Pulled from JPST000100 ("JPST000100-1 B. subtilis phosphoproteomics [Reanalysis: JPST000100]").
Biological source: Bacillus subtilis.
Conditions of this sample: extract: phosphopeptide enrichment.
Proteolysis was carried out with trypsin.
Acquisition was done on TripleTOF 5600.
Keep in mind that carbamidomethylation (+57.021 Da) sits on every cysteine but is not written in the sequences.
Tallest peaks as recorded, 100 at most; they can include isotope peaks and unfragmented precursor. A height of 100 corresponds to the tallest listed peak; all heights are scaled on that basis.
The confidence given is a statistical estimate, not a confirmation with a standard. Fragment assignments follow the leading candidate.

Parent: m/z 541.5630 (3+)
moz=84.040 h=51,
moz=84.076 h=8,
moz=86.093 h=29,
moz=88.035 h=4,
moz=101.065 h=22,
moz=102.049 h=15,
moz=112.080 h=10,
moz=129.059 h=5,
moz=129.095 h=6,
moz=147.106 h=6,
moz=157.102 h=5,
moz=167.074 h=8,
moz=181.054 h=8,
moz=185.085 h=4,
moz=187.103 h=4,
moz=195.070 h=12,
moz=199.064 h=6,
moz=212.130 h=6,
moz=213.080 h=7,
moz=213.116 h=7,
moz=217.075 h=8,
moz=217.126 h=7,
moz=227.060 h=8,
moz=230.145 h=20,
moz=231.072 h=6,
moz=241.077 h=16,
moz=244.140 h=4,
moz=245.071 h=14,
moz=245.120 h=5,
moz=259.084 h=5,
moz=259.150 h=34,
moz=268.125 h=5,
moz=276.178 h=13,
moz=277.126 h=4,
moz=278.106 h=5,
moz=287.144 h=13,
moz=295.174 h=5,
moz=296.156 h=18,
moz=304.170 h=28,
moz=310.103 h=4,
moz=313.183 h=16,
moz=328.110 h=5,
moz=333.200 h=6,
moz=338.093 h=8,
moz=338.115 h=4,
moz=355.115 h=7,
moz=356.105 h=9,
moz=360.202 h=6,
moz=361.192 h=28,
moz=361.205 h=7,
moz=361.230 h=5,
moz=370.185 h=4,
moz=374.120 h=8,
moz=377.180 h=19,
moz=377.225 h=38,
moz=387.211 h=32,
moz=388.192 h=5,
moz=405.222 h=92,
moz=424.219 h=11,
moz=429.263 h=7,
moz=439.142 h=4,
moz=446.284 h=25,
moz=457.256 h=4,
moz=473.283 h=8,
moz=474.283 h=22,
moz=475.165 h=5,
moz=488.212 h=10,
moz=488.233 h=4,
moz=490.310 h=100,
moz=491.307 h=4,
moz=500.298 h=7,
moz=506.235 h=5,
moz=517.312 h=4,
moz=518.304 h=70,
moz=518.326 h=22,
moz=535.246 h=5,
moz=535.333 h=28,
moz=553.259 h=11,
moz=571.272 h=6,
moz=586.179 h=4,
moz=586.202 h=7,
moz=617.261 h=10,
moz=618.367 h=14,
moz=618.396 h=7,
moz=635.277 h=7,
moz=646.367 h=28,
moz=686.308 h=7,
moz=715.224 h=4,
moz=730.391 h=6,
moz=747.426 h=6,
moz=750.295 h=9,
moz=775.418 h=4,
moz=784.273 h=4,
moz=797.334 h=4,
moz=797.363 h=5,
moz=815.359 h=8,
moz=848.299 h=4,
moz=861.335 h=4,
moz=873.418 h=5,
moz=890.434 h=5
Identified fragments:
| m/z | ion |
|---|---|
| 230.145 | y2-H3PO4 |
| 276.178 | a2 |
| 356.105 | int EDE-H2O |
| 374.120 | int EDE |
| 377.180 | y3-H3PO4 |
| 377.225 | a3 |
| 387.211 | b3-H2O |
| 388.192 | b3-NH3 |
| 405.222 | b3 |
| 475.165 | y3 |
| 490.310 | a4 |
| 500.298 | b4-H2O |
| 506.235 | y4-H3PO4 |
| 518.304 | b4 |
| 586.202 | y4-H2O |
| 618.367 | a5 |
| 635.277 | y5-H3PO4 |
| 646.367 | b5 |
| 715.224 | y5-H2O |
| 750.295 | y6-H3PO4 |
| 775.418 | b6 |
| 784.273 | y6-CH4SO |
| 873.418 | b7-NH3 |
| 890.434 | b7 |
Rank 1: RFTIQEDEEM[+15.9949]T[+79.9663]K
How sure: 99%
Mods: oxidation on M10 and phosphorylation on T11; Monoisotopic mass: 1621.6695 Da; Error: -1.4 ppm; Explained intensity: 41%; Bonds covered: 6 of 11; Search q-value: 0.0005; From protein: Serine/threonine-protein kinase PrkC (prkC, O34507); Position in protein: 280-291; Residues the ladder does not order: R1-T3, M10-K12